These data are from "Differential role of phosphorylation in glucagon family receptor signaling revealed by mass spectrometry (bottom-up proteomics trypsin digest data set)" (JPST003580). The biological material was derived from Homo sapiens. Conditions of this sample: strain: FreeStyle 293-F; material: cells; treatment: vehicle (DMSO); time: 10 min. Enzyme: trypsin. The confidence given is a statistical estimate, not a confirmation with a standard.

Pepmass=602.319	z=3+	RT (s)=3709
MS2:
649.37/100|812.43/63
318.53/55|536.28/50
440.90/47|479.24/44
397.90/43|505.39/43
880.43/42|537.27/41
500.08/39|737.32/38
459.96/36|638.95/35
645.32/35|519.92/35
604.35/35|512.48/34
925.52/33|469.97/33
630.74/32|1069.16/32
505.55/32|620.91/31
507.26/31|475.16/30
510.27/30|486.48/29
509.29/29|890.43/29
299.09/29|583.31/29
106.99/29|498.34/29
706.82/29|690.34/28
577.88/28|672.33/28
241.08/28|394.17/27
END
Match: (cam)-LHDLLYIEEIAQYK
Certainty: 25%
Other contenders: LH(cam)DLLYIEEIAQYK [5%]; something else [70%]
The peaks do not settle the modification site.
Peak identities for the first candidate:
536.28,b4
583.31,b9-18^2+
649.37,b5
812.43,b6
880.43,y7
925.52,b7